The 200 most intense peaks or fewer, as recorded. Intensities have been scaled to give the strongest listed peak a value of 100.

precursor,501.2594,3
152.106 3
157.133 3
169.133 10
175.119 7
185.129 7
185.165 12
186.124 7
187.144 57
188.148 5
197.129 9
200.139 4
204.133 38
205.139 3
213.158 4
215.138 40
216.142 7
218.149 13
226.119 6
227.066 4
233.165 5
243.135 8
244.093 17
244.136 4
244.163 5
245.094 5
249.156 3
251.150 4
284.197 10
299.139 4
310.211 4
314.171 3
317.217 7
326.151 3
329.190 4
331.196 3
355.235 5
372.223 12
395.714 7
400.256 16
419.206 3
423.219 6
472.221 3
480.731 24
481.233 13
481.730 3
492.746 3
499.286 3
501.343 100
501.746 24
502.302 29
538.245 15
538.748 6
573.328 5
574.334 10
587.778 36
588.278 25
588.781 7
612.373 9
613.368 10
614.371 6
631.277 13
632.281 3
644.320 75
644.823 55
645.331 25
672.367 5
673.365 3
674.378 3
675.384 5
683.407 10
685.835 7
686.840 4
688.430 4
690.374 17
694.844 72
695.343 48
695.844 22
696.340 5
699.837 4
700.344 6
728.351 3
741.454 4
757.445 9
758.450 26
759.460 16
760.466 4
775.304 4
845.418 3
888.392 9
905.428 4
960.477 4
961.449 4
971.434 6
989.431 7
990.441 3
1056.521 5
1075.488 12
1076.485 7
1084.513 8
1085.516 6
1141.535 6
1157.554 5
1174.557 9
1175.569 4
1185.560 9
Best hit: ITLVDDREC[+57.0215]PVGK - almost certain
Modified residues: carbamidomethylation on C9
Theoretical neutral mass: 1500.7606 Da
Precursor mass error: -2.8 ppm
Intensity explained: 55%
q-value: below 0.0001
Ion assignments: y3 2+ = 152.106; internal LV-CO = 185.165; y2-H2O = 186.124; a2 = 187.144; a2 isotope = 188.148; b2-H2O = 197.129; y2 = 204.133; y2 isotope = 205.139; internal LV = 213.158; b2 = 215.138; b2 isotope = 216.142; b3-H2O = 310.211; y4 = 400.256; y7 2+ = 423.219; y8-NH3 2+ = 472.221; y8 2+ = 480.731; y8 2+ isotope = 481.233; y8 2+ 2nd isotope = 481.730; y9 2+ = 538.245; y9 2+ isotope = 538.748; y10 2+ = 587.778; y10 2+ isotope = 588.278; y10 2+ 2nd isotope = 588.781; y11 2+ = 644.320; y11 2+ isotope = 644.823; y11 2+ 2nd isotope = 645.331; y12-H2O 2+ = 685.835; y12 2+ = 694.844; y12 2+ isotope = 695.343; y12 2+ 2nd isotope = 695.844; y12 2+ 3rd isotope = 696.340; y7 = 845.418; y9 = 1075.488; y9 isotope = 1076.485; b9-H2O = 1084.513; b9-H2O isotope = 1085.516; y10 = 1174.557; y10 isotope = 1175.569
Probably mixed in: KAEIGIAMGSGTAVAK (3+), giving b2 = 200.139; y2 = 218.149; y3 = 317.217; b5 = 499.286; b6 = 612.373; b7 = 683.407; y8 = 690.374

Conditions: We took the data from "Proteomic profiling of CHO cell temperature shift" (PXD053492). The sample was sourced from Cricetulus griseus. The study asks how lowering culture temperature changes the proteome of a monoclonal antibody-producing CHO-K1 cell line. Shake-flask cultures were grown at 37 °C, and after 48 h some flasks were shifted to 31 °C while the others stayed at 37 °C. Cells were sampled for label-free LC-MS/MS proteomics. Sample conditions: strain: CHO-K1 (monoclonal antibody producing); material: cells; medium: SFM-II; treatment: temperature shift to 31 °C. Protein digestion was performed with trypsin. Note that the data were acquired on Orbitrap Eclipse with HCD fragmentation.